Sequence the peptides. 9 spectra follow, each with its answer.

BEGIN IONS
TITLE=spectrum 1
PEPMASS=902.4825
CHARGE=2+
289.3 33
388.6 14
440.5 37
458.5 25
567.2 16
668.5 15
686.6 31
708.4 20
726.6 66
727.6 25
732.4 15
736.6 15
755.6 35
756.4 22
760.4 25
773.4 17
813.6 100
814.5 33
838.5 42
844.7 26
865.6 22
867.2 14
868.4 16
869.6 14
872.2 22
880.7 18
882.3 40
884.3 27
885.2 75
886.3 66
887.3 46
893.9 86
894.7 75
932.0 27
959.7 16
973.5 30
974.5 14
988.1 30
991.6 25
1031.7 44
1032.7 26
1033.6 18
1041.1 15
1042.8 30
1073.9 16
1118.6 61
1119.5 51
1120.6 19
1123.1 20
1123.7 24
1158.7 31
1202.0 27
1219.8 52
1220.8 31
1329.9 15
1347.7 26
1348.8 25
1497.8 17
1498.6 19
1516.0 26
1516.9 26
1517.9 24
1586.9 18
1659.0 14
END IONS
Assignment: ATIEGLTSMSSPQLVAAK, almost certain, 99%
Modifications: none
Backbone bonds with an ion: 8 of 17
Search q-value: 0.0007
Fragment ions: 289.3 = y3, 668.5 = b7-H2O, 686.6 = b7, 726.6 = y7, 727.6 = y7 iso1, 755.6 = b8-H2O, 773.4 = b8, 813.6 = y8, 814.5 = y8 iso1, 867.2 = y17^2, 893.9 = prec-H2O^2, 973.5 = b10-H2O, 974.5 = b10-H2O iso1, 991.6 = b10, 1031.7 = y10, 1032.7 = y10 iso1, 1118.6 = y11, 1119.5 = y11 iso1, 1219.8 = y12, 1220.8 = y12 iso1, 1497.8 = b15-H2O, 1498.6 = b15-H2O iso1, 1516.0 = b15, 1516.9 = b15 iso1, 1586.9 = b16

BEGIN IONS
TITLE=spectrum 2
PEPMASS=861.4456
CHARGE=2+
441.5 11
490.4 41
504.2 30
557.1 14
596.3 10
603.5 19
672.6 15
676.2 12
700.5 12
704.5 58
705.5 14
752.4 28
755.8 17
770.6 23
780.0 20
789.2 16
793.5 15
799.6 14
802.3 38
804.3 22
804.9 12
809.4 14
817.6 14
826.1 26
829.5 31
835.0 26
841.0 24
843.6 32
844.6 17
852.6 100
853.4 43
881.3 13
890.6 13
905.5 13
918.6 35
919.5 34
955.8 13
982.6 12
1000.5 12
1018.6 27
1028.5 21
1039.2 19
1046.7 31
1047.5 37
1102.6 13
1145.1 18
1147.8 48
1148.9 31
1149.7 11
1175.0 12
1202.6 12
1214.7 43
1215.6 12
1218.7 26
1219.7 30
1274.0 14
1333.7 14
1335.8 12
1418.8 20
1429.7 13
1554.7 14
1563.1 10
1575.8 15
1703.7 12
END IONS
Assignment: TGETDATQTLTLTLEK, almost certain, 99%
Modifications: none
Backbone bonds with an ion: 9 of 15
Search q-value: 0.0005
Fragment ions: 490.4 = y4, 504.2 = b5, 603.5 = y5, 704.5 = y6, 705.5 = y6 iso1, 799.6 = y7-H2O, 804.3 = b8, 817.6 = y7, 852.6 = prec-H2O^2, 905.5 = b9, 918.6 = y8, 1000.5 = b10-H2O, 1018.6 = b10, 1046.7 = y9, 1102.6 = b11-NH3, 1147.8 = y10, 1148.9 = y10 iso1, 1214.7 = b12-H2O, 1215.6 = b12-H2O iso1, 1218.7 = y11, 1333.7 = b13 or y12, 1418.8 = a14, 1429.7 = b14-NH3, 1575.8 = b15

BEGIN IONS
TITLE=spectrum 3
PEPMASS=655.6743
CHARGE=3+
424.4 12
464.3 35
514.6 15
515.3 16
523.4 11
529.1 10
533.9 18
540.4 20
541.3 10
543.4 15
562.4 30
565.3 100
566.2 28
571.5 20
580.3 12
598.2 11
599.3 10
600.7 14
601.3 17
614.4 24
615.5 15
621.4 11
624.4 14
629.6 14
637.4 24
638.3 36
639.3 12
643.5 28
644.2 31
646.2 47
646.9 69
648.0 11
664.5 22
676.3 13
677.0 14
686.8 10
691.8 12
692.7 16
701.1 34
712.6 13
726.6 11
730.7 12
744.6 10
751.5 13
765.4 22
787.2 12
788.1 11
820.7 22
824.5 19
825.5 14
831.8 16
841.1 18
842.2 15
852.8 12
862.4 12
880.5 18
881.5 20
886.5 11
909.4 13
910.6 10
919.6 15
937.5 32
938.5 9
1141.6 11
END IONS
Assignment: VGKPMTPIGFGDTVTSTTR, almost certain, 99%
Modifications: none
Backbone bonds with an ion: 10 of 18
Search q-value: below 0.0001
Fragment ions: 464.3 = y4, 565.3 = y5, 566.2 = y5 iso1, 571.5 = y11^2, 614.4 = b6, 664.5 = y6, 676.3 = y13^2, 701.1 = b14^2, 751.5 = b15^2, 765.4 = y7, 824.5 = b8, 841.1 = y16^2, 862.4 = y8-H2O, 880.5 = y8, 881.5 = b9, 937.5 = y9, 938.5 = y9 iso1, 1141.6 = y11

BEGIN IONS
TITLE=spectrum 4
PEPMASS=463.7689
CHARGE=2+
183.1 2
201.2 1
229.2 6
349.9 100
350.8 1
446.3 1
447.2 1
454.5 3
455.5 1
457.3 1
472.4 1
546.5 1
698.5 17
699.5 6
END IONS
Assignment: LDPEALIR, highly likely, 90%
Modifications: none
Backbone bonds with an ion: 1 of 7
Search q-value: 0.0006
Fragment ions: 229.2 = b2, 349.9 = y6^2, 698.5 = y6, 699.5 = y6 iso1

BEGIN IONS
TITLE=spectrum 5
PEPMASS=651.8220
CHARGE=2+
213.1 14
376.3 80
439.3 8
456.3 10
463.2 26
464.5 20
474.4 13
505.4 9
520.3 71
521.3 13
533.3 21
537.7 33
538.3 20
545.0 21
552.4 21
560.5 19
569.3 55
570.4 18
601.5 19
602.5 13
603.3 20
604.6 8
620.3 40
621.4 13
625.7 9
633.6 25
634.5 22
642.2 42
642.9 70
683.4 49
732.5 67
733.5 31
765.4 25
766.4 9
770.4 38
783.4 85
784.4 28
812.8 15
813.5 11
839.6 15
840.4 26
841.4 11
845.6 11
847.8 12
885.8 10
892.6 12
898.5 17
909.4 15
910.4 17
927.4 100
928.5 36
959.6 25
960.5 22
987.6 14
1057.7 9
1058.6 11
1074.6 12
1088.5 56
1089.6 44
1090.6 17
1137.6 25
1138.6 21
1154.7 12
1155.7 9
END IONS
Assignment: LYQQSYGSPLF, almost certain, 99%
Modifications: none
Backbone bonds with an ion: 7 of 10
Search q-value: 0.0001
Fragment ions: 376.3 = y3, 463.2 = y4, 520.3 = y5, 521.3 = y5 iso1, 533.3 = b4, 603.3 = b5-NH3, 620.3 = b5, 621.4 = b5 iso1, 642.9 = prec-H2O^2, 683.4 = y6, 765.4 = b6-H2O, 766.4 = b6-H2O iso1, 770.4 = y7, 783.4 = b6, 784.4 = b6 iso1, 840.4 = b7, 841.4 = b7 iso1, 898.5 = y8, 909.4 = b8-H2O, 910.4 = b8-NH3, 927.4 = b8, 928.5 = b8 iso1, 1137.6 = b10, 1138.6 = b10 iso1

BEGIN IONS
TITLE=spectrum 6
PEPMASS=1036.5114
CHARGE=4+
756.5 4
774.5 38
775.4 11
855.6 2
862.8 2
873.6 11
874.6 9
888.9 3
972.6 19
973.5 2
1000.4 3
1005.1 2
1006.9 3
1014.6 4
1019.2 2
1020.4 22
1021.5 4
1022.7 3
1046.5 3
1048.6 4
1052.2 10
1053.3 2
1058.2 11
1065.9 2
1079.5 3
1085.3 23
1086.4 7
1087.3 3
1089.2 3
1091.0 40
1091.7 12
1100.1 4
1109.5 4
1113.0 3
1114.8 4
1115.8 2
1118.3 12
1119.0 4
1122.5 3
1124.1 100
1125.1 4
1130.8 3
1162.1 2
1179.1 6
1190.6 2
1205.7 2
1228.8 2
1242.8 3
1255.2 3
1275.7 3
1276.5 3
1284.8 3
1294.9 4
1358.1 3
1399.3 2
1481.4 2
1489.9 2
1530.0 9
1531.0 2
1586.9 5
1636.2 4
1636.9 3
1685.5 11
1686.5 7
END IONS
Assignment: ASDMENTLGEKDNAEWKPLLIDENTNEIVVPTGTVGSR, highly likely, 90%
Modifications: none
Backbone bonds with an ion: 5 of 37
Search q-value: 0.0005
Fragment ions: 774.5 = y8, 775.4 = y8 iso1, 873.6 = y9, 972.6 = y10, 973.5 = y10 iso1, 1020.4 = a10 or b27^3, 1048.6 = b10, 1052.2 = b28-H2O^3 or b28-NH3^3, 1058.2 = b28^3, 1091.0 = b29^3, 1124.1 = b30^3, 1530.0 = b27^2, 1685.5 = b30^2

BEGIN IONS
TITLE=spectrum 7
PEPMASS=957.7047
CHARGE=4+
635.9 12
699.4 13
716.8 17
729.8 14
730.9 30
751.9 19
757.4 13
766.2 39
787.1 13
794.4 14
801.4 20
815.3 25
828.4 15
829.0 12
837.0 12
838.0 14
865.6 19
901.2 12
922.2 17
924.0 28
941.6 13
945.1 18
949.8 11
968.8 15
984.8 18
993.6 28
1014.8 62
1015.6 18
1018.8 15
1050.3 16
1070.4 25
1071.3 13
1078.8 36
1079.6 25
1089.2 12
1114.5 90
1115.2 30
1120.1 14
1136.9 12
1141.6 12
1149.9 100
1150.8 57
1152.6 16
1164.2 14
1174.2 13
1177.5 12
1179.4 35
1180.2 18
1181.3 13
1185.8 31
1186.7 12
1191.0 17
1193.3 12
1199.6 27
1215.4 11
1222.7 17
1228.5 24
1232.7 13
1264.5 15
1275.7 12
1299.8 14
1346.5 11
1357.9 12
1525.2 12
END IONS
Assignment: TDASTNANNKVDAEVAAQNAITGIGKNDYDNGTAEFK, highly likely, 90%
Modifications: none
Backbone bonds with an ion: 7 of 36
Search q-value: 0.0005
Fragment ions: 766.2 = y7, 801.4 = b16^2, 837.0 = b17^2 or y24-H2O^3, 865.6 = y16^2, 901.2 = b18^2, 993.6 = b20^2, 1014.8 = y19^2, 1050.3 = b21^2, 1078.8 = y20^2 or b32^3, 1114.5 = y21^2, 1149.9 = y22^2, 1185.8 = b24^2

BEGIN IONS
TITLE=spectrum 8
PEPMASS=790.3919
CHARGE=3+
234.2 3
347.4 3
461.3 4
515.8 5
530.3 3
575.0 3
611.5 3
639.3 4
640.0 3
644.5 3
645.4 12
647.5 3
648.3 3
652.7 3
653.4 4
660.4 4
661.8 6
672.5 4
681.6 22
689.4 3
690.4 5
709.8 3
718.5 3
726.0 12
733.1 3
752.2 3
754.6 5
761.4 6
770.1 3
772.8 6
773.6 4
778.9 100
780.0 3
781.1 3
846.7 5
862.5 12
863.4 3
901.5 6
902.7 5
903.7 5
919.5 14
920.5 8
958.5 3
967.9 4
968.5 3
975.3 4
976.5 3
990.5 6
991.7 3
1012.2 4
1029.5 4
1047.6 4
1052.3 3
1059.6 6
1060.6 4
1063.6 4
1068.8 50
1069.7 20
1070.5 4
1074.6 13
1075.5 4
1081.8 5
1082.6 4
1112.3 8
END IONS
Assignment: VNGFELSDIVFTGAGTNDANISK, almost certain, 99%
Modifications: none
Backbone bonds with an ion: 11 of 22
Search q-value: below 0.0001
Fragment ions: 234.2 = y2, 347.4 = y3, 461.3 = y4, 575.0 = y12^2, 647.5 = y6, 660.4 = b6, 661.8 = b12^2, 681.6 = b13-H2O^2, 726.0 = b14^2, 761.4 = y7, 862.5 = y8 or b8, 901.5 = y9-H2O, 919.5 = y9, 920.5 = y9 iso1, 958.5 = b9-NH3, 990.5 = y10, 991.7 = y10 iso1, 1029.5 = y11-H2O, 1047.6 = y11, 1068.8 = b21^2, 1074.6 = b10, 1075.5 = b10 iso1

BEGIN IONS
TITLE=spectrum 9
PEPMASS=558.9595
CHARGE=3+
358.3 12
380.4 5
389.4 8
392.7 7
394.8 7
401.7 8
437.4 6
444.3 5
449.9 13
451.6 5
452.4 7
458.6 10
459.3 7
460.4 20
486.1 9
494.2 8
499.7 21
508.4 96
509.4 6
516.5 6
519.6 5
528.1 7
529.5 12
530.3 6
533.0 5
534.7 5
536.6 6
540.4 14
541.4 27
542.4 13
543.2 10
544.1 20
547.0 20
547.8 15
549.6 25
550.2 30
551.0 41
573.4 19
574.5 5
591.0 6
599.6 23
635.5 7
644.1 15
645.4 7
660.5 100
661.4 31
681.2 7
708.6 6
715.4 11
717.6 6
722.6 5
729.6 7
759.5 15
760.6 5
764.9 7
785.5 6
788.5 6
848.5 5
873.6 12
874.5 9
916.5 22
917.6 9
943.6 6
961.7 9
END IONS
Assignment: VTNQSNASNVSIAEIK, almost certain, 99%
Modifications: none
Backbone bonds with an ion: 10 of 15
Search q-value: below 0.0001
Fragment ions: 389.4 = y3, 401.7 = b8^2, 437.4 = y8^2, 449.9 = b9-H2O^2, 460.4 = y4, 508.4 = b10^2, 516.5 = y10^2, 573.4 = y5, 574.5 = y5 iso1, 644.1 = b13^2, 660.5 = y6, 661.4 = y6 iso1, 715.4 = b7, 759.5 = y7, 760.6 = y7 iso1, 764.9 = b15^2, 788.5 = y15^2, 873.6 = y8, 916.5 = b9, 917.6 = b9 iso1

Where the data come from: The study's record names Bathymodiolus thermophilus and Bathymodiolus azoricus. Sample details: material: gill tissue. Proteolysis was carried out with trypsin. Fragment masses are of low resolution, good to about 0.5 m/z.